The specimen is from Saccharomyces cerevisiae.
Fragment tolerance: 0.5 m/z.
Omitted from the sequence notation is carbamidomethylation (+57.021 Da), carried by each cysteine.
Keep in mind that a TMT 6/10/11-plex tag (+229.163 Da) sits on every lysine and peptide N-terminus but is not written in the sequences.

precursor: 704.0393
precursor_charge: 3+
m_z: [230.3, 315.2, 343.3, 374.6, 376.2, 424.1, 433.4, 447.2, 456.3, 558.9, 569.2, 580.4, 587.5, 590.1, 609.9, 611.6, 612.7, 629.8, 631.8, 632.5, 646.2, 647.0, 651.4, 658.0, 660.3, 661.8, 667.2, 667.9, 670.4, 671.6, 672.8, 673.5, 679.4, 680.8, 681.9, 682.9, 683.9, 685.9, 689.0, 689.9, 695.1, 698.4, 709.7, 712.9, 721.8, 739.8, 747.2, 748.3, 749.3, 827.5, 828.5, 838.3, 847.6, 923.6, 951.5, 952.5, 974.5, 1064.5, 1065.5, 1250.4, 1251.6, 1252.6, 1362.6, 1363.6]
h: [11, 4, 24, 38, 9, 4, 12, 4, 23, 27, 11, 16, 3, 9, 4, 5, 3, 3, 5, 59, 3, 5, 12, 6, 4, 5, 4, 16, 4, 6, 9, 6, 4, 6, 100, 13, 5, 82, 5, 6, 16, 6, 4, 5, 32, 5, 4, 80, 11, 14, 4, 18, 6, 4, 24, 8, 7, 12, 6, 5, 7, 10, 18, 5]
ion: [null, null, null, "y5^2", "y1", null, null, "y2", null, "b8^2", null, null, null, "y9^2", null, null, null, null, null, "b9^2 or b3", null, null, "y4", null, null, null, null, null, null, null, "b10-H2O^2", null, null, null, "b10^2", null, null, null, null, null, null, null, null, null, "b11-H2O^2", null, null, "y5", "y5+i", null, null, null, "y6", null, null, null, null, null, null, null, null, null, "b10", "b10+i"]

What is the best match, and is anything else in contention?
WSEALDNAFVPGM(+15.99)AK, probability 0.99

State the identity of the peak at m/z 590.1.
The peak at m/z 590.1 is the ion y9^2, which here means the last 9 residues (NAFVPGMAK), charge 2+.

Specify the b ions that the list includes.
b8 and b10.